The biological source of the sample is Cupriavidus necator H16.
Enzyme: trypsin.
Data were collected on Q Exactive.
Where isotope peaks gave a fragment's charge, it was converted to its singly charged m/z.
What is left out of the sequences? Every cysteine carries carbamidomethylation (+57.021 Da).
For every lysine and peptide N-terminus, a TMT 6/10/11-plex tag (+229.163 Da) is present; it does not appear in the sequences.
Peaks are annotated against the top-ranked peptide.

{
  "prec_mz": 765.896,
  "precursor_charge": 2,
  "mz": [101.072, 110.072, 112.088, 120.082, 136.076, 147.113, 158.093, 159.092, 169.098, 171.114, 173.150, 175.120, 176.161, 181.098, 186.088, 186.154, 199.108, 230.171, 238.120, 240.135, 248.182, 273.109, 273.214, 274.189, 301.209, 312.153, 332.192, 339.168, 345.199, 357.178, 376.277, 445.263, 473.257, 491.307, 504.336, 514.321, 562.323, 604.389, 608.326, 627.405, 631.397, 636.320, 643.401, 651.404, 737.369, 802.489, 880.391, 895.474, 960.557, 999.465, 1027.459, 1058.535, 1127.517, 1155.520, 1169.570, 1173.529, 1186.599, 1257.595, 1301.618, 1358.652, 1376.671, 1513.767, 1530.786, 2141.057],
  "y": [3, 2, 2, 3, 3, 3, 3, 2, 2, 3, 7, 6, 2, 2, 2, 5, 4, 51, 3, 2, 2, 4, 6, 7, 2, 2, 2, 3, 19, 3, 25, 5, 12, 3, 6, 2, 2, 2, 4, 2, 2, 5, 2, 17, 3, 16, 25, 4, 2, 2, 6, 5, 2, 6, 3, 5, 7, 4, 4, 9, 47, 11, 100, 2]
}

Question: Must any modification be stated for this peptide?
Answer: No, nothing to report.

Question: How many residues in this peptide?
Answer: It contains 8 residues.

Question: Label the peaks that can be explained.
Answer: 1530.786 -> precursor, 230.171 -> tag ion, 376.277 -> y1, 880.391 -> b5, 345.199 -> b1, 651.404 -> y3, 473.257 -> b2, 1186.599 -> y7, 504.336 -> y2, 1155.520 -> b7, 1027.459 -> b6, 636.320 -> b3, 445.263 -> a2, 1058.535 -> y6, 895.474 -> y5, 608.326 -> a3, 120.082 -> imm. F, 101.072 -> imm. Q, 136.076 -> imm. Y, 1169.570 -> y7-NH3, 1127.517 -> a7, 999.465 -> a6

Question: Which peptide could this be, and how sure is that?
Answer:
1) DQYEDFQK (confidence 99%)

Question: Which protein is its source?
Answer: thioredoxin-dependent peroxiredoxin (H16_A2269, Q0K9F5), residues 54 to 61.

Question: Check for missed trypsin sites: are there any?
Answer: The peptide contains none.

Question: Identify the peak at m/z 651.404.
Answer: The peak at m/z 651.404 is assigned to y3, which represents the last 3 residues (FQK), charge 1+.